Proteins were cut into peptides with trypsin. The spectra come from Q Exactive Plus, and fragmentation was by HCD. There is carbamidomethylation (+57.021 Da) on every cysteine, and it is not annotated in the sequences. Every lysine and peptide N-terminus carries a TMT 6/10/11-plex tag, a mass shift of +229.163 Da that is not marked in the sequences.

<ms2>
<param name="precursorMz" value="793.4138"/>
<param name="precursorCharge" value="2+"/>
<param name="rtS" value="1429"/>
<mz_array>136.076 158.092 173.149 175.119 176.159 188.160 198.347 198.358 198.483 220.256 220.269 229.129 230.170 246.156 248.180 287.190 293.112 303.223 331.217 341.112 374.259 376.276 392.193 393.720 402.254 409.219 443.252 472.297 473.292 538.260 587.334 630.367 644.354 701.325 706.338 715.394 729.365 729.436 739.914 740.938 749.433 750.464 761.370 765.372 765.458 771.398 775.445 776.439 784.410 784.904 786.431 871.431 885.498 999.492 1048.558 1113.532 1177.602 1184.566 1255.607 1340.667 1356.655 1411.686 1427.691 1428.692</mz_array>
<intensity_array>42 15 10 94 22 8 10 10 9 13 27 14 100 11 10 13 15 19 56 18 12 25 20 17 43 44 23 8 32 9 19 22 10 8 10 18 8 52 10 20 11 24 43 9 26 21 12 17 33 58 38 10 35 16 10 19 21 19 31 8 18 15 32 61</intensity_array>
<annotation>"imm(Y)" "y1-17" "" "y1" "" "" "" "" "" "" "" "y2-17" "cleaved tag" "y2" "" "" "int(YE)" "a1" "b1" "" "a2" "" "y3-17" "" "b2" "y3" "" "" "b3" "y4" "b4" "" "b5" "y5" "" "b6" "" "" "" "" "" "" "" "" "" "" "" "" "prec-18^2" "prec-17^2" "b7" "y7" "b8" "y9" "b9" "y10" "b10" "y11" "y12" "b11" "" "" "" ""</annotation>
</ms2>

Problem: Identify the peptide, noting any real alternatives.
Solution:
- TAANGAAVYEYAR | firm, 99%